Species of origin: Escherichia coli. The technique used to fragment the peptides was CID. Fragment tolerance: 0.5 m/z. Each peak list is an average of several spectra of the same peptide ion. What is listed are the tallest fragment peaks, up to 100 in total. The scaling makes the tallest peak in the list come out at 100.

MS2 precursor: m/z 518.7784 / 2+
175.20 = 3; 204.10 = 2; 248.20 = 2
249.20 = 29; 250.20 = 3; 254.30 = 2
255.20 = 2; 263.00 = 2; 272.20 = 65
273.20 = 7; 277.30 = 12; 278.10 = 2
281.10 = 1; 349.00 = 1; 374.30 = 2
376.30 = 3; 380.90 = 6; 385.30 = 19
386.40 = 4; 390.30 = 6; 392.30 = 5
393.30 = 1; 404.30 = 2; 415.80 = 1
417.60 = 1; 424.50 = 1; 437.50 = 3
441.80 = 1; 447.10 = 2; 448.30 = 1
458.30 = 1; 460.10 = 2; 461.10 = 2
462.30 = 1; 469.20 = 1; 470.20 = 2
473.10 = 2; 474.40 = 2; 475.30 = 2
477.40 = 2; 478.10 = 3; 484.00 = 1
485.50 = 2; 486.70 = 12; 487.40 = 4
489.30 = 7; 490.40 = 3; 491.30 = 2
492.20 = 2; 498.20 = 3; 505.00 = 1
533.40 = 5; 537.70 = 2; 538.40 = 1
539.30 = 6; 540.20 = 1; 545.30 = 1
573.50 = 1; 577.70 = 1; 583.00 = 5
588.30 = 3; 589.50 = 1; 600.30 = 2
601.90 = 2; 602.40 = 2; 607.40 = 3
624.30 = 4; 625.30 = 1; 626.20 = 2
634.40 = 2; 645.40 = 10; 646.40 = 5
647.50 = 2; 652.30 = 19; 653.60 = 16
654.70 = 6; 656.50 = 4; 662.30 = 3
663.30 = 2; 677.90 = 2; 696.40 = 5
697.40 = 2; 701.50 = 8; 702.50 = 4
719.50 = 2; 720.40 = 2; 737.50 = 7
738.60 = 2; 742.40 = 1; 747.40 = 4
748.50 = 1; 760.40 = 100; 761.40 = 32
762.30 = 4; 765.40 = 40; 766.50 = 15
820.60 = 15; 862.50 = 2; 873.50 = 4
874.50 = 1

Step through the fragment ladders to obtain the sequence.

Precursor (2+) at m/z 518.7784: neutral mass 1035.542 Da.

The y ions, taken from the C-terminus, build up from water plus a proton (19.018):
y1 175.20: +156.18 = R
y2 272.20: +97.00 = P
y3 385.30: +113.10 = L/I
y5 645.40: +260.10 = tentatively E + M, or F + L/I, or L/I + M(+15.99), or P + Y, order unknown
y6 760.40: +115.00 = D
y7 873.50: +113.10 = L/I
MH+ exceeds the last y ion by 163.05, corresponding to Y

The b ions, taken from the N-terminus, build up from a proton (1.007):
b2 277.30: +276.29 = tentatively E + F, or E + M(+15.99), or L/I + Y, order unknown
b3 392.30: +115.00 = D
b4 539.30: +147.00 = possibly F, or M(+15.99)
b5 652.30: +113.00 = L/I
b6 765.40: +113.10 = L/I
b7 862.50: +97.10 = P
Beyond the last b ion, up to the whole peptide (MH+, less water): 156.04 = R

Partial sequence: YLD[gap 147.00]LLPR. Any L could be I.

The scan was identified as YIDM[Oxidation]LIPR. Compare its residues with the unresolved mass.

147.00: M[Oxidation], 147.035 by calculation
Whole peptide: calculated 1035.542 Da, measured 1035.542.

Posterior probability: 0.99
What each peak is:
m/z 175.20: y1+ +R
m/z 272.20: y2+ +P
m/z 385.30: y3+ +I
m/z 645.40: y5+ +M[Oxidation]L
m/z 760.40: y6+ +D
m/z 873.50: y7+ +I
m/z 277.30: b2+ +YI
m/z 392.30: b3+ +D
m/z 539.30: b4+ +M[Oxidation]
m/z 652.30: b5+ +L
m/z 765.40: b6+ +I
m/z 862.50: b7+ +P
m/z 634.40: b5-H2O+
m/z 747.40: b6-H2O+
m/z 249.20: a2+
m/z 624.30: a5+
m/z 386.40: y3+ iso1
m/z 393.30: b3+ iso1
m/z 540.20: b4+ iso1
m/z 646.40: y5+ iso1
m/z 748.50: b6-H2O+ iso1
m/z 761.40: y6+ iso1
m/z 766.50: b6+ iso1
m/z 874.50: y7+ iso1